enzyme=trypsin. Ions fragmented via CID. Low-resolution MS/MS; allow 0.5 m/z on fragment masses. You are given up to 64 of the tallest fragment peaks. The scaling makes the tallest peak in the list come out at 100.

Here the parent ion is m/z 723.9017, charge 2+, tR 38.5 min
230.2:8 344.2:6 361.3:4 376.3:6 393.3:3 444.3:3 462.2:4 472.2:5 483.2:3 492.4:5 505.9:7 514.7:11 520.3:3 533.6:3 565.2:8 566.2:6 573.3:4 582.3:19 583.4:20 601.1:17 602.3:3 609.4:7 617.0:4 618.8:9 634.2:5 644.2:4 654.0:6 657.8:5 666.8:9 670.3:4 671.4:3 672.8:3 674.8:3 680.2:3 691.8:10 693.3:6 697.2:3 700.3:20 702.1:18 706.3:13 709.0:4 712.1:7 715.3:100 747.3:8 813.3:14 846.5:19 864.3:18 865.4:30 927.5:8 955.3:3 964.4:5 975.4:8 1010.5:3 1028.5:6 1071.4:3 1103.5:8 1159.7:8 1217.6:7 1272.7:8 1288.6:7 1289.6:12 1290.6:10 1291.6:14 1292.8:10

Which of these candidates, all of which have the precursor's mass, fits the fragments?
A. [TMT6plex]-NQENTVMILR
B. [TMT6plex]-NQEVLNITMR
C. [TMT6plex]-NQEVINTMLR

The answer is [TMT6plex]-NQEVINTMLR, option C.

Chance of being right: 0.99
Annotation: b1 (344.2), a2 (444.3), b2 (472.2), y4 (520.3), a3 (573.3), b3-H2O (583.4), b3 (601.1), b3 isotope (602.3), y5 (634.2), b4 (700.3), precursor-H2O++ (715.3), y6 (747.3), b5 (813.3), y7 (846.5), b6 (927.5), y8 (975.4), b7-H2O (1010.5), b7 (1028.5), y9 (1103.5), b8 (1159.7), b9 (1272.7)